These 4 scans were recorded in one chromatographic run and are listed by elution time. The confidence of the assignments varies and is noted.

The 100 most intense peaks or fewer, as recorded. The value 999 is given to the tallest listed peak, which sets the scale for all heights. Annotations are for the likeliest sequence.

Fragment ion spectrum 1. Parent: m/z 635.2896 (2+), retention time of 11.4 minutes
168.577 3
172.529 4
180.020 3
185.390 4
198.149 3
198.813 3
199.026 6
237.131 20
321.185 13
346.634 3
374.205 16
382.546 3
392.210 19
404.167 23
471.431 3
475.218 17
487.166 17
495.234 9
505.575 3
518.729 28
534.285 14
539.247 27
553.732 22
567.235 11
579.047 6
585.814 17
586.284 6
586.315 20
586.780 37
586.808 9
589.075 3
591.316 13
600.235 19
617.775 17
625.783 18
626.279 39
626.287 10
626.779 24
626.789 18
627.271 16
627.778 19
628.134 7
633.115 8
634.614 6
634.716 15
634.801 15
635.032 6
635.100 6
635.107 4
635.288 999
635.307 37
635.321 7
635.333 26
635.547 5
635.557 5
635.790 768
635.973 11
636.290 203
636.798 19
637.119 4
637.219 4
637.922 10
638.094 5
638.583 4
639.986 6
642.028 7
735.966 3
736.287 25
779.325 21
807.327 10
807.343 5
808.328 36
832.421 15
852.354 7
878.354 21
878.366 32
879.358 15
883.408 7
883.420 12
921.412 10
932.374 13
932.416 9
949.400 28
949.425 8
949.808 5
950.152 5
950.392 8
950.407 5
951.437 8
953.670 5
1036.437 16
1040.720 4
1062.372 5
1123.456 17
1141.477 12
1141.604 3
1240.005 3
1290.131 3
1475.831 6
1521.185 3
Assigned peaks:
* 374.21 = y4-18
* 392.21 = y4
* 404.17 = b7(2+)
* 518.73 = b10(2+)
* 534.29 = y6
* 553.73 = b11-17(2+)
* 626.28 = precursor-18(2+)
* 626.78 = precursor-18(2+) isotope
* 635.29 = precursor(2+)
* 736.29 = b6
* 807.33 = b7
* 878.37 = b8
* 883.42 = y9
* 921.41 = a9
* 932.37 = b9-17
* 949.40 = b9
* 1036.44 = b10
* 1123.46 = b11
First choice: RDDGYEAAASSK (prob. 99%)
Chemical formula: C51H80N16O22 | Precursor error: +1.1 ppm | From protein: U4/U6.U5 tri-snRNP-associated protein 1 (SART1, O43290) | Observed mass: 1268.565 Da | Residues the ladder does not order: R1-D3, G4-E6

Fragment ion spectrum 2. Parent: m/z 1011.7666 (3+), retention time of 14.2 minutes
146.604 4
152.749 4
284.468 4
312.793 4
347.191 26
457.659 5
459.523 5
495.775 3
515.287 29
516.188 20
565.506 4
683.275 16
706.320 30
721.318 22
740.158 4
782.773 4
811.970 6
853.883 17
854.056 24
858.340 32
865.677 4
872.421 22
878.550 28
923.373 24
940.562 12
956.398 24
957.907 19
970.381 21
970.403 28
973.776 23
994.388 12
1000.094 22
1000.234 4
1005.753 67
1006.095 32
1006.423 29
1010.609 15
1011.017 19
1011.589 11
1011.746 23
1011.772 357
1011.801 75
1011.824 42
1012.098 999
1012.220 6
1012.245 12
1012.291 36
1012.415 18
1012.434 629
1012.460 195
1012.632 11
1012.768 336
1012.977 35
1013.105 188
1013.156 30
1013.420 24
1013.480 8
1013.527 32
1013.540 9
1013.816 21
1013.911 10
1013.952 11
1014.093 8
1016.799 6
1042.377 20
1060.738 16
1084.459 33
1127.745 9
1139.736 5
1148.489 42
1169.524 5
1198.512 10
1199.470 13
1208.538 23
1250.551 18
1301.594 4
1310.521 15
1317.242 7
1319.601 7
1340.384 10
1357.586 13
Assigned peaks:
* 347.19 = y3
* 515.29 = y5
* 516.19 = b5-18
* 858.34 = y17(2+)
* 923.37 = b9
* 956.40 = y19(2+)
* 994.39 = b10
* 1005.75 = precursor-18(3+)
* 1006.10 = precursor-18(3+) isotope
* 1006.42 = precursor-18(3+) 2nd isotope
* 1198.51 = y24-17(2+)
* 1250.55 = y25(2+)
* 1301.59 = b13-17
* 1310.52 = y13-18
First choice: ESSTESSQSAKPVSGQDTSGNTEGS(ph)PAAEK (prob. 40%); ESSTESSQSAKPVSGQDTSGNT(ph)EGSPAAEK (prob. 10%); ESSTESSQSAKPVSGQDTS(ph)GNTEGSPAAEK (prob. 5%)
Positional isomers that this scan does not fully resolve.
Observed mass: 3032.278 Da

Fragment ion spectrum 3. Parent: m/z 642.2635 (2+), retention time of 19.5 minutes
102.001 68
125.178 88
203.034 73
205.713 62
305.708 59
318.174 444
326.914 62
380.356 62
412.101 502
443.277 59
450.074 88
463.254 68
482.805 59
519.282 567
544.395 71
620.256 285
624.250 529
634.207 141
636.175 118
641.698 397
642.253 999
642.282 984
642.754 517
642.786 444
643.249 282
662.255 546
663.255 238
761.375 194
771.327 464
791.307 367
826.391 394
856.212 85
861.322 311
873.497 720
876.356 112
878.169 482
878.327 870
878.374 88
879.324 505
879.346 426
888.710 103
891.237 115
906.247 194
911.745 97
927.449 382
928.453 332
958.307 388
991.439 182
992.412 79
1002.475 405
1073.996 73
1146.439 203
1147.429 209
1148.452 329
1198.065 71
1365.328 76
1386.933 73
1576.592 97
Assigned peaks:
* 318.17 = y3
* 662.26 = y5
* 663.26 = y5 isotope
* 791.31 = y6
* 878.33 = y7
* 879.32 = y7 isotope
First choice: EYLSETY(ph)GNK (prob. 90%)
Chemical formula: C53H79N12O23P | Precursor error: +0.5 ppm | From protein: Transcription factor EB (TFEB, P19484) | Observed mass: 1282.512 Da | Residues the ladder does not order: E1-L3, T6-Y7, G8-K10

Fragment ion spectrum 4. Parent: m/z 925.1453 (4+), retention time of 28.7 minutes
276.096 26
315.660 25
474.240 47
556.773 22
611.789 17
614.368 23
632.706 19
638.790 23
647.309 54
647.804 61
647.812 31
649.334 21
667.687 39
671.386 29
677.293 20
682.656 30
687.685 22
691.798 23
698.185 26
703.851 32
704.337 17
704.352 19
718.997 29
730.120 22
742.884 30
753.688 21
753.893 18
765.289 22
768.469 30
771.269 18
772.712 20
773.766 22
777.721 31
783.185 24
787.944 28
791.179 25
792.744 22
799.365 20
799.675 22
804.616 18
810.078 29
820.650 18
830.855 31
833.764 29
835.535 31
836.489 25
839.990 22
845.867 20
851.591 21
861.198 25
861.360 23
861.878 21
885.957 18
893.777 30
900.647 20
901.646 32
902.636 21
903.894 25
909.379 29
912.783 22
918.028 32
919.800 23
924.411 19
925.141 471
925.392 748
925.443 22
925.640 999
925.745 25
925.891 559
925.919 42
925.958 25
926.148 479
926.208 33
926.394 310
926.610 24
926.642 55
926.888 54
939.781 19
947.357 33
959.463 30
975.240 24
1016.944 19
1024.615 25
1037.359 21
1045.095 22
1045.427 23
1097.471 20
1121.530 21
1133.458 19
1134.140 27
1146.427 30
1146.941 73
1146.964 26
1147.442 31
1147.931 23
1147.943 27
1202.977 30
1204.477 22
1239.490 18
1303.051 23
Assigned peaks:
* 315.66 = y5(2+)
* 474.24 = b9(2+)
* 611.79 = b11(2+)
* 638.79 = b12-17(2+)
* 647.31 = b12(2+)
* 647.81 = b12(2+) isotope
* 703.85 = b13(2+)
* 704.35 = b13(2+) isotope
* 799.37 = y7-17
* 900.65 = precursor-98(4+)
* 925.14 = precursor(4+)
* 925.39 = precursor(4+) isotope
* 925.64 = precursor(4+) 2nd isotope
* 925.89 = precursor(4+) 3rd isotope
* 959.46 = b18(2+)
* 1146.43 = y20(2+)
* 1202.98 = y21(2+)
First choice: M(ox)LPHAPGVQM(ox)QAIPEDAVHEDS(ph)GDEDGEDPDKR (prob. 40%); MLPHAP(ox)GVQM(ox)QAIPEDAVHEDS(ph)GDEDGEDPDKR (prob. 5%)
Positional isomers that this scan does not fully resolve.
Observed mass: 3696.552 Da

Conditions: Species: Homo sapiens. Conditions of this sample: strain: HEK293T; material: cell lysate; extract: TiO2 phosphopeptide enrichment. The protein sample was treated with trypsin for digestion.